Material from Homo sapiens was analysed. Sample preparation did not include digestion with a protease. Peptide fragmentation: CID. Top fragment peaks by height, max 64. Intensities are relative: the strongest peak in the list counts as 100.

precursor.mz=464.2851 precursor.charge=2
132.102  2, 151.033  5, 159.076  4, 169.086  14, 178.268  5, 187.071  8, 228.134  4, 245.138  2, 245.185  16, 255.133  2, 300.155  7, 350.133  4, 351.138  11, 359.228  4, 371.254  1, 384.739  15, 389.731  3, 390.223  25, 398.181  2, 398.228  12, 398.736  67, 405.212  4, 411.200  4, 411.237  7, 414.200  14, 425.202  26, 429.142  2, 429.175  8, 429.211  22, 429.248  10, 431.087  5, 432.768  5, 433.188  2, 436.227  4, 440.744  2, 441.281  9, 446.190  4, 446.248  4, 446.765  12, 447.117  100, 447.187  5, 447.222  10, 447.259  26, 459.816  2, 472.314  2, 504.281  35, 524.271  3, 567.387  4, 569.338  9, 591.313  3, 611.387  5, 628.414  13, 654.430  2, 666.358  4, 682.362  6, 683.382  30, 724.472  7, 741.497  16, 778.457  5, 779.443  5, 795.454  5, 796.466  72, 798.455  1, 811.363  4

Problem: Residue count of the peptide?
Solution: 8 residues in total.

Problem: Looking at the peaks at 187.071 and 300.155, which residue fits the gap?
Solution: The spacing of 113.084 matches leucine or isoleucine (L/I), whose residue mass is 113.084.

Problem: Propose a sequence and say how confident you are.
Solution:
  DALRLNLL, high, 99%

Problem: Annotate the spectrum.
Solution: 132.102 [y1], 245.185 [y2], 359.228 [y3], 472.314 [y4], 628.414 [y5], 741.497 [y6], 371.254 [y6 2+], 187.071 [b2], 300.155 [b3], 569.338 [b5], 683.382 [b6], 796.466 [b7], 398.736 [b7 2+], 611.387 [y5-NH3], 724.472 [y6-NH3], 666.358 [b6-NH3], 778.457 [b7-H2O], 779.443 [b7-NH3], 389.731 [b7-H2O 2+], 390.223 [b7-NH3 2+], 159.076 [a2], 228.134 [LN internal]
Further peaks fit a co-eluting peptide: AYGLVSATF/2 at m/z 464.74, with 405.212 [b4], 425.202 [y4], 504.281 [b5], 524.271 [y5], 591.313 [b6]